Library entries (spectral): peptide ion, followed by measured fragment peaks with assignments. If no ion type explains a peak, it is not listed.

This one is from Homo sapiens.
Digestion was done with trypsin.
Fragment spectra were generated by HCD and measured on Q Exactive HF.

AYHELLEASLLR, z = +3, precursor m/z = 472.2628
136.08   42 "Imm-Y"; 158.09   20 "y1-NH3"; 173.13   28 "internal SL-CO"
175.12   100 "y1"; 201.12   21 "internal SL"; 215.14   25 "internal EL-CO"
243.13   14 "internal EL"; 249.10   14 "internal HE-H2O"; 267.11   33 "internal HE"
271.18   32 "y2-NH3"; 288.20   62 "y2"; 301.13   15 "internal YH"
354.16   21 "b3-H2O"; 372.17   52 "b3"; 401.29   33 "y3"
430.17   16 "internal YHE"; 488.32   79 "y4"; 501.21   73 "b4"
559.36   74 "y5"; 586.30   17 "a5"; 614.29   42 "b5"
670.39   25 "y6-H2O"; 688.40   30 "y6"; 727.38   13 "b6"
Reliability: confident, 99%

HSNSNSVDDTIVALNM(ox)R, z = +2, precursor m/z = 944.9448
175.12   30 "y1"; 197.10   17 "a2"; 225.10   100 "b2"
321.13   14 "b3-H2O"; 339.14   14 "b3"; 372.20   17 "y3-CH4SO"
408.16   11 "b4-H2O"; 436.20   10 "y3"; 485.28   19 "y4-CH4SO"
522.21   12 "b5-H2O"; 540.22   13 "b5"; 556.32   48 "y5-CH4SO"
609.24   10 "b6-H2O"; 620.32   17 "y5"; 655.39   38 "y6-CH4SO"
719.39   12 "y6"; 768.47   16 "y7-CH4SO"; 841.35   13 "b8"
869.52   60 "y8-CH4SO"; 912.95   25 "parent-CH4SO(2+)"; 984.55   45 "y9-CH4SO"
1099.58   49 "y10-CH4SO"; 1198.65   23 "y11-CH4SO"; 1285.68   30 "y12-CH4SO"
1399.73   17 "y13-CH4SO"; 1486.75   26 "y14-CH4SO"; 1600.80   31 "y15-CH4SO"
1687.83   23 "y16-CH4SO"
Reliability: confident, 99%

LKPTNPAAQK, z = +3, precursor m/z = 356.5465
129.10   100 "y1-H2O"; 130.09   21 "y1-NH3"; 147.11   29 "y1"
240.13   48 "internal PAA"; 242.19   7 "b2"; 257.16   31 "y2-H2O"
257.65   24 "y5(2+)"; 258.14   38 "y2-NH3"; 271.14   7 "internal AAQ"
275.17   12 "y2"; 295.14   14 "internal PTN-H2O"; 313.15   28 "internal PTN"
346.21   40 "y3"; 368.19   14 "internal PAAQ"; 417.25   38 "y4"
514.30   37 "y5"; 537.30   8 "b5-NH3"; 554.33   7 "b5"
Reliability: confident, 99%